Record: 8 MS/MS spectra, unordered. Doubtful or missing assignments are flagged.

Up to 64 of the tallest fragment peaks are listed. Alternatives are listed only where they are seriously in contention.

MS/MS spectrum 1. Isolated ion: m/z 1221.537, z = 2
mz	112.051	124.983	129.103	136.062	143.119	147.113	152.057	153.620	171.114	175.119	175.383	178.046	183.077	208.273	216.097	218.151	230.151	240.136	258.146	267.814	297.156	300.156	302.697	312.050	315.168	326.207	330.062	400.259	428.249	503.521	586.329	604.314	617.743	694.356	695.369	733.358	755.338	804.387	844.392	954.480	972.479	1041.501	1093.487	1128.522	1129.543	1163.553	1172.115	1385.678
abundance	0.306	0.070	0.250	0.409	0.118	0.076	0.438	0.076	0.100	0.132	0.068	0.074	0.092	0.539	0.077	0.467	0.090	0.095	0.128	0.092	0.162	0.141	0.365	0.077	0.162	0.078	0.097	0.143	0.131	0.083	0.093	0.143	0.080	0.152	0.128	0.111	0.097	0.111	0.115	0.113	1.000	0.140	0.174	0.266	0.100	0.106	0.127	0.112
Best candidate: GLSGLSQSNDASVSS[Phospho]PAAERDDAK (firm)
Organism: Neurospora crassa
Peaks accounted for: 129.103 (y1-H2O), 143.119 (a2), 147.113 (y1), 171.114 (b2), 216.097 (int SQ), 218.151 (y2), 230.151 (a3), 240.136 (b3-H2O), 258.146 (b3), 297.156 (b4-H2O), 315.168 (b4), 400.259 (a5), 428.249 (b5), 604.314 (y5), 733.358 (y6), 804.387 (y7), 954.480 (y9-H2O), 972.479 (y9), 1041.501 (y10-H3PO4), 1128.522 (y11-H3PO4), 1385.678 (y14-H3PO4)

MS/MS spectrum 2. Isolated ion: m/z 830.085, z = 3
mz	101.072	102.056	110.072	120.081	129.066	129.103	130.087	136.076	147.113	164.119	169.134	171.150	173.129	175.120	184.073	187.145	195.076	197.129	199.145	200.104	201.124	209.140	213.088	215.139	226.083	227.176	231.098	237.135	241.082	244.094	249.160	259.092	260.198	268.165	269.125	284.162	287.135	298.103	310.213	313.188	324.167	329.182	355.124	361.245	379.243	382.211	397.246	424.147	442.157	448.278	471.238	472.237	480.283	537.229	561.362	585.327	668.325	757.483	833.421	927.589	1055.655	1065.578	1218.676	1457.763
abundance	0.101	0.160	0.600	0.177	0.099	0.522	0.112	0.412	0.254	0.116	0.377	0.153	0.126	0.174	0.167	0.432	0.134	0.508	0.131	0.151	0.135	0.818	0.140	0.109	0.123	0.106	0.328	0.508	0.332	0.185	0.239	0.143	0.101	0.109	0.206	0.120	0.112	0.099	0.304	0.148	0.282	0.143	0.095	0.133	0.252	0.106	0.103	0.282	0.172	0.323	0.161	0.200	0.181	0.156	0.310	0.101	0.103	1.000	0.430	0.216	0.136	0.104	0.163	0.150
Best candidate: EEGGSLLYHEASC[Carbamidomethyl]GAGLPVISTIK (good)
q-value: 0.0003; Organism: Neurospora crassa
Peaks accounted for: 102.056 (a1), 110.072 (imm. H), 129.103 (y1-H2O), 130.087 (y1-NH3), 136.076 (imm. Y), 147.113 (y1), 226.083 (int EGG-H2O), 231.098 (a2), 241.082 (b2-H2O), 244.094 (int EGG), 259.092 (b2), 260.198 (y2), 268.165 (int GLP), 298.103 (b3-H2O), 310.213 (int LPV), 355.124 (b4-H2O), 361.245 (y3), 379.243 (y7^2), 397.246 (int PVIS), 442.157 (b5-H2O), 448.278 (y4), 561.362 (y5), 668.325 (b7-H2O), 757.483 (y7), 927.589 (y9), 1055.655 (y11)

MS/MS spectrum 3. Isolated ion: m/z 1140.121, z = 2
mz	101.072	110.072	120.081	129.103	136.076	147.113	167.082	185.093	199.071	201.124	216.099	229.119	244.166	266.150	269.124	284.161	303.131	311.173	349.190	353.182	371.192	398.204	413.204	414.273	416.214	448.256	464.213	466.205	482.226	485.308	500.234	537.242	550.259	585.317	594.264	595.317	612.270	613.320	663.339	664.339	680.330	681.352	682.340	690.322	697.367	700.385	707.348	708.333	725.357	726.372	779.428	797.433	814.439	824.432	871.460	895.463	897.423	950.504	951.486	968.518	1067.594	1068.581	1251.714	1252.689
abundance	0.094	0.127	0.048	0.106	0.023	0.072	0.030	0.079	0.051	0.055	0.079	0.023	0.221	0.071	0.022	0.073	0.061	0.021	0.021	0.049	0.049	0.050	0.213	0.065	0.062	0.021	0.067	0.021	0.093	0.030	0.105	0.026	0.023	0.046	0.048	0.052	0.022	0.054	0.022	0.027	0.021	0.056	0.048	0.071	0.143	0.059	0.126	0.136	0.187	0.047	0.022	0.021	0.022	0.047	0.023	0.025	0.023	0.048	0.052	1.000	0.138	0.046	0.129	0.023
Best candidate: LSQSPSVESIIAVPGNGGTAGLPK (firm)
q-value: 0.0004; Organism: Neurospora crassa
Peaks accounted for: 101.072 (imm. Q), 129.103 (y1-H2O), 147.113 (y1), 167.082 (int SP-H2O), 185.093 (int SP), 201.124 (b2), 216.099 (int SQ), 229.119 (int VE), 244.166 (y2), 266.150 (int PSV-H2O), 269.124 (int PGN), 284.161 (int PSV), 303.131 (int SQS), 311.173 (b3-H2O), 371.192 (int SPSV), 398.204 (b4-H2O), 413.204 (int PSVE), 414.273 (y4), 416.214 (b4), 485.308 (y5), 500.234 (int PSVES), 613.320 (int PSVESI), 681.352 (b7-H2O), 682.340 (b7-NH3), 814.439 (y9), 871.460 (y10), 897.423 (b9-H2O), 950.504 (y11-H2O), 951.486 (y11-NH3), 968.518 (y11), 1067.594 (y12), 1251.714 (y14)

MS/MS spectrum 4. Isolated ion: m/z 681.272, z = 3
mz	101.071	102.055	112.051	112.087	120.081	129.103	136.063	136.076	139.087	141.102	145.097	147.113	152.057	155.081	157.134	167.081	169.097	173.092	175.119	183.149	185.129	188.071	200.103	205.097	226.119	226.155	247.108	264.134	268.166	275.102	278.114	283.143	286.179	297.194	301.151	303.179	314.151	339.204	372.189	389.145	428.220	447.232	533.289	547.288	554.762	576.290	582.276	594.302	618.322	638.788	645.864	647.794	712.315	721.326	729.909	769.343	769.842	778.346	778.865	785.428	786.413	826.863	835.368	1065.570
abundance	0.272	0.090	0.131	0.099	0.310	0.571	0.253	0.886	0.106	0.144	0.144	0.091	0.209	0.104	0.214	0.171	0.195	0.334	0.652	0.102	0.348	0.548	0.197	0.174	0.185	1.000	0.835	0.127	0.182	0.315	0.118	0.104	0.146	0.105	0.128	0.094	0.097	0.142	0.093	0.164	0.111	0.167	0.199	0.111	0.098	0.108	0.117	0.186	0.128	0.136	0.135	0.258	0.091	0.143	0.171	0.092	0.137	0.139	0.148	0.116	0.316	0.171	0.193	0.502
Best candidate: [Acetyl]-S[Phospho]YNNFGERDNEFGSQR (firm)
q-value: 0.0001; Organism: Neurospora crassa
Peaks accounted for: 101.071 (imm. Q), 102.055 (imm. E), 112.087 (imm. R-NH3), 120.081 (imm. F), 136.076 (imm. Y), 175.119 (y1), 275.102 (b2-H3PO4), 303.179 (y2), 389.145 (b3-H3PO4), 447.232 (y4), 554.762 (y9^2), 576.290 (y5-H2O), 594.302 (y5), 638.788 (y11-H2O^2), 647.794 (y11^2), 712.315 (y12-H2O^2), 721.326 (y12^2), 769.343 (y13-H2O^2), 769.842 (y13-NH3^2), 778.346 (y13^2), 826.863 (y14-NH3^2), 835.368 (y14^2)

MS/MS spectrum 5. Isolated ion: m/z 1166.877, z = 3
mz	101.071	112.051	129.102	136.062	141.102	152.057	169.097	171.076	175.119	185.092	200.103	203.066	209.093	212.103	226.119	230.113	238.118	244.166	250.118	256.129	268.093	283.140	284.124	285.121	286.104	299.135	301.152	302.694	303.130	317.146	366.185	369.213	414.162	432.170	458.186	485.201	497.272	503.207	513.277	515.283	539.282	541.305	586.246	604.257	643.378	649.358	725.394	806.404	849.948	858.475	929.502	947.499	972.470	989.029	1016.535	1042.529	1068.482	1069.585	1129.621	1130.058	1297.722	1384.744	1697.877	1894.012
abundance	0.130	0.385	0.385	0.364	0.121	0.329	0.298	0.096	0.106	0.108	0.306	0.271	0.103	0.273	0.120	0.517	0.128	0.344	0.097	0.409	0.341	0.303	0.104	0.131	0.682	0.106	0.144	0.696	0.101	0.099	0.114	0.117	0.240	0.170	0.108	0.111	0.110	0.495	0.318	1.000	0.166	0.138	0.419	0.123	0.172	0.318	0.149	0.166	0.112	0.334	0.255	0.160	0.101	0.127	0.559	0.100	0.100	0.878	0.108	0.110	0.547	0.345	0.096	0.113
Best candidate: DSTQATPSALST[Phospho]PST[Phospho]PVNAQSPALSASQKPSSPK (tentative); DSTQATPSALS[Phospho]TPST[Phospho]PVNAQSPALSASQKPSSPK (speculative); DSTQATPS[Phospho]ALSTPST[Phospho]PVNAQSPALSASQKPSSPK (speculative)
Organism: Neurospora crassa
Peaks accounted for (best match): 101.071 (imm. Q), 129.102 (y1-H2O), 141.102 (int PA-CO), 169.097 (int PA), 185.092 (int PS), 200.103 (int QA), 203.066 (b2), 212.103 (int TQ-H2O), 230.113 (int TQ), 238.118 (int PSA-H2O), 244.166 (y2), 256.129 (int PSA), 283.140 (int TQA-H2O), 286.104 (b3-H2O), 299.135 (int STQ-H2O), 301.152 (int TQA), 317.146 (int STQ), 369.213 (int PSAL), 414.162 (b4-H2O), 432.170 (b4), 485.201 (b5-H2O), 497.272 (y5-H2O), 503.207 (b5), 515.283 (y5), 586.246 (b6-H2O), 604.257 (b6), 643.378 (y6), 649.358 (y13^2), 858.475 (y8), 929.502 (y9), 947.499 (y19^2), 972.470 (b10), 989.029 (y20-H3PO4^2), 1016.535 (y10), 1129.621 (y11), 1130.058 (y22^2), 1297.722 (y13), 1384.744 (y14), 1697.877 (y17), 1894.012 (y19)

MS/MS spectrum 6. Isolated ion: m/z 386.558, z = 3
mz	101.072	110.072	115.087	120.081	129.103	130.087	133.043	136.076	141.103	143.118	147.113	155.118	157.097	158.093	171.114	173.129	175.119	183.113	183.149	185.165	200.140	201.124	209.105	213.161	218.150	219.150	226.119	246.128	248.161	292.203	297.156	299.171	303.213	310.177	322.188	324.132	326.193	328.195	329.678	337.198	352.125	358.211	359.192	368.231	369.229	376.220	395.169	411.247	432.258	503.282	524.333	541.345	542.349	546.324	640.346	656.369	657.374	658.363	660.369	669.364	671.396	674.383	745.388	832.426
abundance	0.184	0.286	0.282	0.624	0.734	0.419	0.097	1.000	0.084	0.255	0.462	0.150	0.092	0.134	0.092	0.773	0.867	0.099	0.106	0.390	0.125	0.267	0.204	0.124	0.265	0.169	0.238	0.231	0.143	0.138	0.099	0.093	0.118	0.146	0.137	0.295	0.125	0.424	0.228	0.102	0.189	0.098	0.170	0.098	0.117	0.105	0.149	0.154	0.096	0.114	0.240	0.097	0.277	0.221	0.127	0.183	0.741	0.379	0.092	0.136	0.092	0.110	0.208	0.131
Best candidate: SLVLSPEEKR (good)
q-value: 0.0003; Organism: Neurospora crassa
Peaks accounted for: 158.093 (y1-NH3), 173.129 (a2), 175.119 (y1), 183.113 (b2-H2O), 201.124 (b2), 303.213 (y2), 329.678 (y5^2), 432.258 (y3), 640.346 (y5-H2O), 658.363 (y5), 745.388 (y6)

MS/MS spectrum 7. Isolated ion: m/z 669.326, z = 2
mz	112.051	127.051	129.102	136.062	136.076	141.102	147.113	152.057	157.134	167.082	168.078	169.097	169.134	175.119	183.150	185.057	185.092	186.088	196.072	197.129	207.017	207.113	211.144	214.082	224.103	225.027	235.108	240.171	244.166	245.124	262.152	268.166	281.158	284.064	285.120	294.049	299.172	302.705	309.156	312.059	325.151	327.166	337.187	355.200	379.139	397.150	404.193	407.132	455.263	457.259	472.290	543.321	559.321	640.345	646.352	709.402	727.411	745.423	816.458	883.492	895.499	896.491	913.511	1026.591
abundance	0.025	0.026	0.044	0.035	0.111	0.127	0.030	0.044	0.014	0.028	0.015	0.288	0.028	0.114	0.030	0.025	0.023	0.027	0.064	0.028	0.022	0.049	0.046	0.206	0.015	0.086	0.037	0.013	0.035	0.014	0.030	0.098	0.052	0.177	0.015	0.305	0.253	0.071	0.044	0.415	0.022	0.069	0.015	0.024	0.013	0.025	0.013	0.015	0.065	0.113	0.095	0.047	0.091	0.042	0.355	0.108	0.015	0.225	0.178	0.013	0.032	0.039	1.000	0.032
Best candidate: S[Phospho]GSLPAVSSPLSR (good); SGS[Phospho]LPAVSSPLSR (speculative)
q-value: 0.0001; Organism: Neurospora crassa
Peaks accounted for (best match): 127.051 (b2-H3PO4), 141.102 (int PA-CO), 167.082 (int SP-H2O), 169.097 (int PA), 175.119 (y1), 183.150 (int LP-CO), 185.092 (int SP), 207.017 (b2-H2O), 211.144 (int LP), 214.082 (b3-H3PO4), 225.027 (b2), 245.124 (y2-NH3), 262.152 (y2), 268.166 (int PAV), 284.064 (a3), 294.049 (b3-H2O), 312.059 (b3), 327.166 (b4-H3PO4), 355.200 (int GSLP), 407.132 (b4-H2O), 455.263 (y4-NH3), 457.259 (y9^2), 472.290 (y4), 559.321 (y5), 646.352 (y6), 727.411 (y7-H2O), 745.423 (y7), 816.458 (y8), 895.499 (y9-H2O), 896.491 (y9-NH3), 913.511 (y9), 1026.591 (y10)

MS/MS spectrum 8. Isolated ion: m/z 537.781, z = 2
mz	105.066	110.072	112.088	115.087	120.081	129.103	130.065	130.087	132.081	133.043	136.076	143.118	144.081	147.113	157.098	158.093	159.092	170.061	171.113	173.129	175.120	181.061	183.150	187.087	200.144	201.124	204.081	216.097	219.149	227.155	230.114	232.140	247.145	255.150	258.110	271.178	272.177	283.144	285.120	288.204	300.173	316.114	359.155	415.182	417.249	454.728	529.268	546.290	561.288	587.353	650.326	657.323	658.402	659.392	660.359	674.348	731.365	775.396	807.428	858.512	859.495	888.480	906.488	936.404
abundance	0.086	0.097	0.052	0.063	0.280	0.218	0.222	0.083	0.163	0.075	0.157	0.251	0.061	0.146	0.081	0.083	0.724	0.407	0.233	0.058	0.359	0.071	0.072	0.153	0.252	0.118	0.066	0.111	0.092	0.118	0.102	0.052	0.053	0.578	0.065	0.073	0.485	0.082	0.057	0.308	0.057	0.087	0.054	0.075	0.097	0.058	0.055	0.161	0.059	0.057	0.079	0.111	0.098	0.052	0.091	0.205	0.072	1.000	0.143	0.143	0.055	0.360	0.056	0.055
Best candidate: WLTQEELR (firm)
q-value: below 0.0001; Organism: Neurospora crassa
Peaks accounted for: 112.088 (imm. R-NH3), 158.093 (y1-NH3), 159.092 (imm. W), 175.120 (y1), 230.114 (int TQ), 258.110 (int QE), 271.178 (y2-NH3), 272.177 (a2), 288.204 (y2), 300.173 (b2), 359.155 (int TQE), 417.249 (y3), 546.290 (y4), 657.323 (y5-NH3), 674.348 (y5), 775.396 (y6), 888.480 (y7)

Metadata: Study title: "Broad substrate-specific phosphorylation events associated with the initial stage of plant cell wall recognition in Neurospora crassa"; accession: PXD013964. Biological source: Neurospora crassa. The protease here was trypsin. Instrument: Q Exactive.